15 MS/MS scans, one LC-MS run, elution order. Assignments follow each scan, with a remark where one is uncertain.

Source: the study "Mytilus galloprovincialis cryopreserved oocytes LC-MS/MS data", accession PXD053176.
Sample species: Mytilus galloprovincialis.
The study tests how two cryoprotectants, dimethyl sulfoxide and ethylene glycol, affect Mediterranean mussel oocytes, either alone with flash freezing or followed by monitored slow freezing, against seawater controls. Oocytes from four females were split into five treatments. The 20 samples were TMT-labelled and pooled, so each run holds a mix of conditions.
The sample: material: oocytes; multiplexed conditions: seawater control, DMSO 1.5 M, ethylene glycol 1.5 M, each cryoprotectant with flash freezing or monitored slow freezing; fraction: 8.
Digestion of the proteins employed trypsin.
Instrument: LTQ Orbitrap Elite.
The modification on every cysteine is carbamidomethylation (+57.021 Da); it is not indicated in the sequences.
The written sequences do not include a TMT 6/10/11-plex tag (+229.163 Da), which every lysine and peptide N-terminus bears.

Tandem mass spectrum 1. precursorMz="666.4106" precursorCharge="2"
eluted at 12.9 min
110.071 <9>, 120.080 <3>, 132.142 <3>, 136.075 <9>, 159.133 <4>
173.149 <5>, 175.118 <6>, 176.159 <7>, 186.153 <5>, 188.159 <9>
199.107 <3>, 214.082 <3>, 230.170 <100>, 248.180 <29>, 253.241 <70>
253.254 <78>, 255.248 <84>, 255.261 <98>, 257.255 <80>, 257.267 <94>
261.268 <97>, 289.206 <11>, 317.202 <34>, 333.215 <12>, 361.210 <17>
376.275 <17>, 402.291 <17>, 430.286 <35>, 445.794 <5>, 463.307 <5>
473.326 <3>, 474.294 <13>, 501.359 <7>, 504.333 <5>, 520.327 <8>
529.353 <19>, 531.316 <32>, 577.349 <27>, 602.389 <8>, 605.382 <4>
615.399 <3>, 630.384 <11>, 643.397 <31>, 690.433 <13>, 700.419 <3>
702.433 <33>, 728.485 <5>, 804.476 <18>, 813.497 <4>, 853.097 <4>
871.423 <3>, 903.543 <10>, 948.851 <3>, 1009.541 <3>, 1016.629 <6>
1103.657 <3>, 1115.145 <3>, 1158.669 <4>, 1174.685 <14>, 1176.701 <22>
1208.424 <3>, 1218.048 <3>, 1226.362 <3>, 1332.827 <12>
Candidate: MLGVPTQK [90%]
Peak assignments: whole tag at 230.170, y(4) at 702.433, b(3) at 531.316, b(1) at 361.210, y(1) at 376.275, b(2) at 474.294, a(1) at 333.215, b(4) at 630.384, a(4) at 602.389, y(2) at 504.333, y(3) at 605.382

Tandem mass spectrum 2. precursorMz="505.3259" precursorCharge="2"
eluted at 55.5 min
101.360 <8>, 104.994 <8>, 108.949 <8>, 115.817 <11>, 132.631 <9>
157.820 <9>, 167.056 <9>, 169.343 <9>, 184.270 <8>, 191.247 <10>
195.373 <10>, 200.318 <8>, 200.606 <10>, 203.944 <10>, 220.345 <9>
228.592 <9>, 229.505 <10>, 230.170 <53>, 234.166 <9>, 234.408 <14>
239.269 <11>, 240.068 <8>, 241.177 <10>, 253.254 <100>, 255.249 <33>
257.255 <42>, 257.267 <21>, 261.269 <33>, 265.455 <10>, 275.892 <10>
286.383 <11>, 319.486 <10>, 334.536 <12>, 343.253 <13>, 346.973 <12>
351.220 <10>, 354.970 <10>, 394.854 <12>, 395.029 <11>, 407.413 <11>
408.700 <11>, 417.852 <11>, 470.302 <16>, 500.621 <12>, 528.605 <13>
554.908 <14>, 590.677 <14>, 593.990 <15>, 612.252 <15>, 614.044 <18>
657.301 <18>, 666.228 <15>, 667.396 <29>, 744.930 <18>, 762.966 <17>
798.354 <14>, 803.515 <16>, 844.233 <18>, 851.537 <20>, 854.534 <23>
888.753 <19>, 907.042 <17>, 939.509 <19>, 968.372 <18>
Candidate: unassigned

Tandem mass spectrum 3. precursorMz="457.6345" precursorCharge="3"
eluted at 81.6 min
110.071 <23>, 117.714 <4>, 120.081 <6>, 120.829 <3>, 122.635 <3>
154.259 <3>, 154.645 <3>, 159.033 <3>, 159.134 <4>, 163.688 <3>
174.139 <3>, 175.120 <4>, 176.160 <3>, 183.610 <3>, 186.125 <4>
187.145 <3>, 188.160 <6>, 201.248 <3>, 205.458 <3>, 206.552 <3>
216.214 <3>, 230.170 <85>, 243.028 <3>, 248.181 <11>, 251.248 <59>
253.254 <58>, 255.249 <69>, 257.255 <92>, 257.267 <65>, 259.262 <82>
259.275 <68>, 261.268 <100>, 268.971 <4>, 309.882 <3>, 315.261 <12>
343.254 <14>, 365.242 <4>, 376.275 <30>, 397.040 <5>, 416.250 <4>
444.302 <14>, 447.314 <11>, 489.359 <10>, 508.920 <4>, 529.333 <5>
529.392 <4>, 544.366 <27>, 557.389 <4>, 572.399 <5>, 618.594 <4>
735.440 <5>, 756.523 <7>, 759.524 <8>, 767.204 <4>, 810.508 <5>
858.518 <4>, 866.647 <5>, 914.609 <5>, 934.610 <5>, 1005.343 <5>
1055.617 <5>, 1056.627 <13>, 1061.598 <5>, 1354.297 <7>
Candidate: ITLNRPAK [80%]; alternatively something unlisted [20%]
Peak assignments: whole tag at 230.170, y(1) at 376.275, y(3) at 544.366, b(1) at 343.254, b(2) at 444.302, a(1) at 315.261, y(2) at 447.314, b(5)-NH3 at 810.508, b(3) at 557.389, a(3) at 529.392

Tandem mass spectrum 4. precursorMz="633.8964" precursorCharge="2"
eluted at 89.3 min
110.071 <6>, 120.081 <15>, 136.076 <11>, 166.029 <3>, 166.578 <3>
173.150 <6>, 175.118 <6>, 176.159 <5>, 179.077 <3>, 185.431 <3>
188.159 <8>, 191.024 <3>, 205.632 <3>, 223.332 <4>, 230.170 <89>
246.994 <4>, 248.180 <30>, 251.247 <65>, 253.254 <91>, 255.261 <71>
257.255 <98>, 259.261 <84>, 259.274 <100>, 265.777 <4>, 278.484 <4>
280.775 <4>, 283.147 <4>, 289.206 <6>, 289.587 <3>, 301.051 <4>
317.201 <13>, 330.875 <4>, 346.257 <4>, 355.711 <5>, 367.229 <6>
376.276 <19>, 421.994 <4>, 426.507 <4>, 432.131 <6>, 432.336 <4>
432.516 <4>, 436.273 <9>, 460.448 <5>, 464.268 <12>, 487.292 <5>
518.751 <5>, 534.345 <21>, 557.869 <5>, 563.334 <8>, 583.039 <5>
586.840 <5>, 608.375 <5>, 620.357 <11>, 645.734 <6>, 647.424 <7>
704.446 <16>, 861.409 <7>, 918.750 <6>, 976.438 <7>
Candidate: SFVGIGTK [85%]; alternatively something unlisted [15%]
Peak assignments: whole tag at 230.170, y(3) at 534.345, y(1) at 376.276, y(5) at 704.446, F immonium at 120.081, b(1) at 317.201, b(2) at 464.268, b(4) at 620.357, a(2) at 436.273, b(3) at 563.334, y(4) at 647.424, a(1) at 289.206

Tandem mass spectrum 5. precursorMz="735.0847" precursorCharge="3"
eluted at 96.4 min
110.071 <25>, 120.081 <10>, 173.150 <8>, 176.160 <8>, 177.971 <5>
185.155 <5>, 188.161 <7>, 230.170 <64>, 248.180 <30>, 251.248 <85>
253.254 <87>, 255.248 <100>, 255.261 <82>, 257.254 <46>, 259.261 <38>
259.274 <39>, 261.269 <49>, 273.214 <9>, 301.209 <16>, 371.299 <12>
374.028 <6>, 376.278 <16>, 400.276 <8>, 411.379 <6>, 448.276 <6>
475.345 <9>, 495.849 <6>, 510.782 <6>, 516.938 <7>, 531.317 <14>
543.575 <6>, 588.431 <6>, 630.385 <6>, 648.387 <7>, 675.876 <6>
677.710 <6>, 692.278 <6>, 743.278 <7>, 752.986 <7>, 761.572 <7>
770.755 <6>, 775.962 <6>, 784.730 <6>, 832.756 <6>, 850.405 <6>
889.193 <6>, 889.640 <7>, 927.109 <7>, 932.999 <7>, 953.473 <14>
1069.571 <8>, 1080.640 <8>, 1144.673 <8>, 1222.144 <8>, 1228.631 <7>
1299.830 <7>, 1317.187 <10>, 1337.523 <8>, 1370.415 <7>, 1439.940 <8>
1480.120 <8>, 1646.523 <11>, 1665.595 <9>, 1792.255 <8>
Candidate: AVMVCTGQTLSTHLVK [60%]; alternatively something unlisted [40%]
Peak assignments: whole tag at 230.170, H immonium at 110.071, y(1) at 376.278, b(1) at 301.209, b(3) at 531.317, y(2) at 475.345, a(1) at 273.214, b(2) at 400.276, y(10)-NH3²⁺ at 648.387, b(4) at 630.385, y(3) at 588.431

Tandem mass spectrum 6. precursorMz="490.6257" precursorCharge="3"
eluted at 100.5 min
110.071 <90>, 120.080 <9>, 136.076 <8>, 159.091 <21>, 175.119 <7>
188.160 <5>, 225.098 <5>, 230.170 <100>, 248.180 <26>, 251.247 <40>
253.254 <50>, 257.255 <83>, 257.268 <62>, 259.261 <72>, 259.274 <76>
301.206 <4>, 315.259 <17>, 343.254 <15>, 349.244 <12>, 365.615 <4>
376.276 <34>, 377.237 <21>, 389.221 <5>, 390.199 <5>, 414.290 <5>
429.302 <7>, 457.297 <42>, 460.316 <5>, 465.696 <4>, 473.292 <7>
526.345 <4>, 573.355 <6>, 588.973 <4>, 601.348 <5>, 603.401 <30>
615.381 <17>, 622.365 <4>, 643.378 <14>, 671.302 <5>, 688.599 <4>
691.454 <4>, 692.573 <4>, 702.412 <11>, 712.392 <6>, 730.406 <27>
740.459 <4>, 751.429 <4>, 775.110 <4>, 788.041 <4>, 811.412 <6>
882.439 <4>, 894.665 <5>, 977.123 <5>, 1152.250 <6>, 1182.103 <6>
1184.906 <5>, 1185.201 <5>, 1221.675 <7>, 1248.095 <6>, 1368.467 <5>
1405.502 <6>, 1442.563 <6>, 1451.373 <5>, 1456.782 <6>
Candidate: INWSHLNK [90%]
Peak assignments: whole tag at 230.170, H immonium at 110.071, b(2) at 457.297, y(1) at 376.276, y(3) at 603.401, b(4) at 730.406, W immonium at 159.091, a(3) at 615.381, a(1) at 315.259, b(1) at 343.254, b(3) at 643.378, a(4) at 702.412, a(2) at 429.302, y(2)-NH3 at 473.292, b(4)-H2O at 712.392, y(4) at 740.459

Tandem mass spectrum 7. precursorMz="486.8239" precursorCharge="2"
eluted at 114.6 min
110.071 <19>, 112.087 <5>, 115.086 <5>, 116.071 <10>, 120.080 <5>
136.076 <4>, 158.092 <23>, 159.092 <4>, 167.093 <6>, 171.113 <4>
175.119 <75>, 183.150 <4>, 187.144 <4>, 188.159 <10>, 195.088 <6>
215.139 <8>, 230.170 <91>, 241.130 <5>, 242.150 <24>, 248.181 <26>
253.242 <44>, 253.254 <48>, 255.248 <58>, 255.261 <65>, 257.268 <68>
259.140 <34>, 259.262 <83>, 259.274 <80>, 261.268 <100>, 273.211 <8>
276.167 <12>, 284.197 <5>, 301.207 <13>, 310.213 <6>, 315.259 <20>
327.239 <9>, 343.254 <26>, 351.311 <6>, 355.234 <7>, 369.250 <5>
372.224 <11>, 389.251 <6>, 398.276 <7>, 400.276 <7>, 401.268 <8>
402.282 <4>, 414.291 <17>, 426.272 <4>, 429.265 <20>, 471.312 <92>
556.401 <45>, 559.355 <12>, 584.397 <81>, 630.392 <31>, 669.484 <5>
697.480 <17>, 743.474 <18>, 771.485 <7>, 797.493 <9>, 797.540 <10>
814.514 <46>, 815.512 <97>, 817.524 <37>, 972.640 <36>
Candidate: LAGLLTR [80%]; alternatively something unlisted [20%]
Peak assignments: b(3) at 471.312, whole tag at 230.170, b(4) at 584.397, y(1) at 175.119, a(4) at 556.401, p at 972.640, y(2)-NH3 at 259.140, y(6) at 630.392, b(1) at 343.254, internal-AGL at 242.150, y(1)-NH3 at 158.092, a(1) at 315.259, b(5) at 697.480, b(2) at 414.291, y(5) at 559.355, y(2) at 276.167, y(3)-NH3 at 372.224, internal-AGLL at 355.234, y(3) at 389.251, R-NH3 immonium at 112.087, a(5) at 669.484, internal-GLL at 284.197

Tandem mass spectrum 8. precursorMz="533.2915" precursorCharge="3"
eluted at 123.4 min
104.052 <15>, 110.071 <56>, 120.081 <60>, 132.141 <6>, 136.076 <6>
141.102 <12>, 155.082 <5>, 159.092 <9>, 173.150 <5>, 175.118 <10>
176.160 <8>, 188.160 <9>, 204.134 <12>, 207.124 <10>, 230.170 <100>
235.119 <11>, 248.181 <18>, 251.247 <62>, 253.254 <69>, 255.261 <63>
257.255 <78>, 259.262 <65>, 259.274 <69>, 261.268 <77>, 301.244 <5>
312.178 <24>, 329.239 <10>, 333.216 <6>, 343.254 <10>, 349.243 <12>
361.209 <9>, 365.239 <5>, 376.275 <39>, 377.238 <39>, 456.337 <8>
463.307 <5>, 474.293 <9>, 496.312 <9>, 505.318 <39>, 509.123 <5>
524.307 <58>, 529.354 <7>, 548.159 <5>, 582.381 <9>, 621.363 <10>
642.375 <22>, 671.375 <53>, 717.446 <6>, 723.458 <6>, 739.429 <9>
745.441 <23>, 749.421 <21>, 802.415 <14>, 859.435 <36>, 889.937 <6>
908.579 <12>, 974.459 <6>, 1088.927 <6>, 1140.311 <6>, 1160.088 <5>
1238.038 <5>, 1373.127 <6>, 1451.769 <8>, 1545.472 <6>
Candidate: FFFMGPHEK [99%]
Peak assignments: whole tag at 230.170, F immonium at 120.081, b(2) at 524.307, H immonium at 110.071, b(3) at 671.375, y(1) at 376.275, y(2) at 505.318, b(1) at 377.238, b(5) at 859.435, y(3) at 642.375, M immonium at 104.052, b(4) at 802.415, a(1) at 349.243, a(2) at 496.312, y(4)-H2O²⁺ at 361.209, y(4) at 739.429

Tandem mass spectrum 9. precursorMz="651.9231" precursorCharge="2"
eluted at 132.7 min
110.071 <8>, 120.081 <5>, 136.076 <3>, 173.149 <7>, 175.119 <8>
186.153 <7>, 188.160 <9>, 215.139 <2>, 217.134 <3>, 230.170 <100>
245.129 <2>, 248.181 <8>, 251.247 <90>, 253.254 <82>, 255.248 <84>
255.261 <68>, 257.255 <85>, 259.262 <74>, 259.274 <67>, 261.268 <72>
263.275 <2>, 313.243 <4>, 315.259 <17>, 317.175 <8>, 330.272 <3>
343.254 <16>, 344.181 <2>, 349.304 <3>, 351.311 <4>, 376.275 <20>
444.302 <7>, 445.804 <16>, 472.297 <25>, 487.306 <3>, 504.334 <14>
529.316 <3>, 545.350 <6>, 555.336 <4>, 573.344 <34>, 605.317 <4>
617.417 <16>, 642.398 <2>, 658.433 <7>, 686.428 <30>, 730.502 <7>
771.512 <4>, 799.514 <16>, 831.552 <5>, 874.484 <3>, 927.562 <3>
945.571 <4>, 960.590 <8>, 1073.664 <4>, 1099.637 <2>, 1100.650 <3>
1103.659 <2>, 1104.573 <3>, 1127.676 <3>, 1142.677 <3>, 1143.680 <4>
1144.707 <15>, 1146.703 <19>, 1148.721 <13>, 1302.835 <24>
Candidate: LETLLQK [90%]
Peak assignments: whole tag at 230.170, b(3) at 573.344, b(4) at 686.428, b(2) at 472.297, p at 1302.835, y(1) at 376.275, a(1) at 315.259, b(1) at 343.254, b(5) at 799.514, y(3) at 617.417, y(2) at 504.334, y(6) at 960.590, y(4) at 730.502, a(2) at 444.302, a(4) at 658.433, a(3) at 545.350, y(5) at 831.552, b(3)-H2O at 555.336, b(6) at 927.562, y(2)-NH3 at 487.306

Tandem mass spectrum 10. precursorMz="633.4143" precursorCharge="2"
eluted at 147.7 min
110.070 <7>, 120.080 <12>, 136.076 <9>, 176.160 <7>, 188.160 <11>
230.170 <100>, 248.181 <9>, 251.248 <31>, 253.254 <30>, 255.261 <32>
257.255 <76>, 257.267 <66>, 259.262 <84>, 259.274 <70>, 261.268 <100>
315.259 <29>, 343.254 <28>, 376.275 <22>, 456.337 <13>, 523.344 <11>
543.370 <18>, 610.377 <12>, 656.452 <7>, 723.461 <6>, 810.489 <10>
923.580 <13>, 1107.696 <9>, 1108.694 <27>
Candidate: ILSLSFK [98%]
Peak assignments: whole tag at 230.170, a(1) at 315.259, b(1) at 343.254, y(1) at 376.275, b(3) at 543.370, b(2) at 456.337, y(6) at 923.580, y(3) at 610.377, F immonium at 120.080, y(2) at 523.344, y(5) at 810.489, b(4) at 656.452, y(4) at 723.461

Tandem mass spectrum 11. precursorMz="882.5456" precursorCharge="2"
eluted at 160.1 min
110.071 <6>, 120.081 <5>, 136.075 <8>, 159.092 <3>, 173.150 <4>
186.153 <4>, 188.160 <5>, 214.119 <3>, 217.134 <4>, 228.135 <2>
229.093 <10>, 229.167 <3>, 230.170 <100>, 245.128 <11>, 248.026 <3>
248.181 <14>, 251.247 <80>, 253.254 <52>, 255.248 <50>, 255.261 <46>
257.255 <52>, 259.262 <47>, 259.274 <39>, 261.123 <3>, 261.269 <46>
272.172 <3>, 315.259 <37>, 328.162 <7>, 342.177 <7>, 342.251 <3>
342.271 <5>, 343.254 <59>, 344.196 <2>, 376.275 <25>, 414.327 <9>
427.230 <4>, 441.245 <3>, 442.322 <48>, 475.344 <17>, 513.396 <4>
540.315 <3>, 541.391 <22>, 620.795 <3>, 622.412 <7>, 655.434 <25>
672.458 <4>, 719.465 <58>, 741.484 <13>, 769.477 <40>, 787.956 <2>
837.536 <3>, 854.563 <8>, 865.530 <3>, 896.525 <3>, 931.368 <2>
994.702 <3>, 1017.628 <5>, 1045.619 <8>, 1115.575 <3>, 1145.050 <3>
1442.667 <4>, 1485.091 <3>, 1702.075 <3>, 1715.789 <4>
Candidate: IVVNNLYPFVK [99%]
Peak assignments: whole tag at 230.170, b(1) at 343.254, y(4) at 719.465, b(2) at 442.322, b(5) at 769.477, a(1) at 315.259, y(1) at 376.275, b(4) at 655.434, b(3) at 541.391, y(2) at 475.344, a(5) at 741.484, a(2) at 414.327, Y immonium at 136.075, b(7) at 1045.619, y(3) at 622.412, internal-VNN at 328.162, internal-NNL at 342.177, F immonium at 120.081, a(7) at 1017.628, a(3) at 513.396, internal-VVNN at 427.230, internal-VNNL at 441.245, b(6)-NH3 at 865.530, internal-PFV at 344.196

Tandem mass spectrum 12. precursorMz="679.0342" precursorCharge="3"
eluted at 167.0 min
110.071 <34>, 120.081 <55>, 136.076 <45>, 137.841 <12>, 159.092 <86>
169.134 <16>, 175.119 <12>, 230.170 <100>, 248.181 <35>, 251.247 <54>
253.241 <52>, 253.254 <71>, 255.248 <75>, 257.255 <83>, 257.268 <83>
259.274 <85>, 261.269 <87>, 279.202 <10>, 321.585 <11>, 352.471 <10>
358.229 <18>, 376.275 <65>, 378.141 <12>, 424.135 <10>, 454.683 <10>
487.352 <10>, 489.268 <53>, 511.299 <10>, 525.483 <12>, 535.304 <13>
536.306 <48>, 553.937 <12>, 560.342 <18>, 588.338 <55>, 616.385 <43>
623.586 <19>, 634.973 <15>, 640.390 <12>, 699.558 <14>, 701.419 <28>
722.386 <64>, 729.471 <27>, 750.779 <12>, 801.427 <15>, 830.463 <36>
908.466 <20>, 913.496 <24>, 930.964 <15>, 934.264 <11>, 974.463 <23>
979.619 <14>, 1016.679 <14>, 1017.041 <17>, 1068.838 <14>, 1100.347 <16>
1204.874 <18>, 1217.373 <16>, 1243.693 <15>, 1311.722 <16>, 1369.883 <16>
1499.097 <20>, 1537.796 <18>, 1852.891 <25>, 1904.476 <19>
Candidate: QMVLETPVWWCK [99%]
Peak assignments: whole tag at 230.170, W immonium at 159.092, y(1) at 376.275, y(3) at 722.386, b(3) at 588.338, b(2) at 489.268, y(2) at 536.306, b(5) at 830.463, b(4) at 701.419, b(6)-H2O at 913.496, y(4) at 908.466, b(1) at 358.229, a(3) at 560.342

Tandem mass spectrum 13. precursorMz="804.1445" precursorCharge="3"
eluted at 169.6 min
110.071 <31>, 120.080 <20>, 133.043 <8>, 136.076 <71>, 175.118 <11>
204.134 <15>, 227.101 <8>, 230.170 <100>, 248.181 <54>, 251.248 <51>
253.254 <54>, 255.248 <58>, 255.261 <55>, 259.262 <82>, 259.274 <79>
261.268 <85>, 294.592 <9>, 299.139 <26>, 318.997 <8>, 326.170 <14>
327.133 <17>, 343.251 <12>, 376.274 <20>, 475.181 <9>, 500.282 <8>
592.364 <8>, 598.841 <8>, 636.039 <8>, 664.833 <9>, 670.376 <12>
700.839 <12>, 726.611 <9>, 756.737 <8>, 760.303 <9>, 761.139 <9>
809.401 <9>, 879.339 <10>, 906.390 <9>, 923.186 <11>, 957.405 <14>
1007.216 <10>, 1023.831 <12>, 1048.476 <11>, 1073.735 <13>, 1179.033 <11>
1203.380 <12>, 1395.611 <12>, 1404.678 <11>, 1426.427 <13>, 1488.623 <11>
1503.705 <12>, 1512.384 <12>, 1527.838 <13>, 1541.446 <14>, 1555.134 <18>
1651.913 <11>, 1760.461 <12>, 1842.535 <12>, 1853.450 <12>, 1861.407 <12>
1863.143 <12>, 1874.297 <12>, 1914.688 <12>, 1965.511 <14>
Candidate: not identified

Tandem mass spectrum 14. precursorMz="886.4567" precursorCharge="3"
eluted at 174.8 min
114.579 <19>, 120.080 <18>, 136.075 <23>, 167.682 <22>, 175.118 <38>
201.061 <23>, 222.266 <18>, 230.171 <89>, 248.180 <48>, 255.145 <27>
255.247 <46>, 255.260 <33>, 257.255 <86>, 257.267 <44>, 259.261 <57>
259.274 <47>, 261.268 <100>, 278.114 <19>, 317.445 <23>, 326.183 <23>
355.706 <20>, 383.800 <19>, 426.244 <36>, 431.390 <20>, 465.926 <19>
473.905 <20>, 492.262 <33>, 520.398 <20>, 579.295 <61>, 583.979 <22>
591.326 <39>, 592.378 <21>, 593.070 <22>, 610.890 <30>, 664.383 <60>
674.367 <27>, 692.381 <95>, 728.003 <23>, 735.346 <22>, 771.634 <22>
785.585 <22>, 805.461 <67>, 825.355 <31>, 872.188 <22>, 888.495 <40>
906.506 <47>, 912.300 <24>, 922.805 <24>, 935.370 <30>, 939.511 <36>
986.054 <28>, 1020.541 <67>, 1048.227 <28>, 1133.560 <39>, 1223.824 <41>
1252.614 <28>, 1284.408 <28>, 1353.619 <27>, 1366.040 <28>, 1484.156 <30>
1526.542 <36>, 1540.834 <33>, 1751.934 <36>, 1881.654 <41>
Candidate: FDSILTNIGNGYNANSGVFTAPR [90%]
Peak assignments: b(4) at 692.381, whole tag at 230.171, b(5) at 805.461, b(7) at 1020.541, b(3) at 579.295, a(4) at 664.383, b(6) at 906.506, b(6)-H2O at 888.495, y(11) at 1133.560, y(5) at 591.326, y(1) at 175.118, y(4)-H2O at 426.244, b(2) at 492.262, y(2)-NH3 at 255.145, b(4)-H2O at 674.367, y(3)-NH3 at 326.183, Y immonium at 136.075, F immonium at 120.080

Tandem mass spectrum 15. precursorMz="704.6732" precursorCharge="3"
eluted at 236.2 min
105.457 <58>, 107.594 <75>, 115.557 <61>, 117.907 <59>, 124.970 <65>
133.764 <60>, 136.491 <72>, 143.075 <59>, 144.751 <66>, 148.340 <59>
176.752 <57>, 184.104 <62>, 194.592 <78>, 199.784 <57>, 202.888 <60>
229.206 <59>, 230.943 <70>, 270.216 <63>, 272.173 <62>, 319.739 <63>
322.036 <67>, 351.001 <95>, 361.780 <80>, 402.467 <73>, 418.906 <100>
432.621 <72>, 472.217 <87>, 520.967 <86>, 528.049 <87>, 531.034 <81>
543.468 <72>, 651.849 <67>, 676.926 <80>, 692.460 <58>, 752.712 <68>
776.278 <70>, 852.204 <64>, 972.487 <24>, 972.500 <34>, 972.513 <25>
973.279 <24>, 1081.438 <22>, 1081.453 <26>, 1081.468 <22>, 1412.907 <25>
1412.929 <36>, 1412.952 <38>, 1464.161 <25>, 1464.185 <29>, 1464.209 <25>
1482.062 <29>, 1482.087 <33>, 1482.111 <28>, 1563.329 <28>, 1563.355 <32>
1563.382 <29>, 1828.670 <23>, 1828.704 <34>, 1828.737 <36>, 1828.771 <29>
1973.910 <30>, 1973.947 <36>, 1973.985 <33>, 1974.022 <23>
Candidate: no reliable match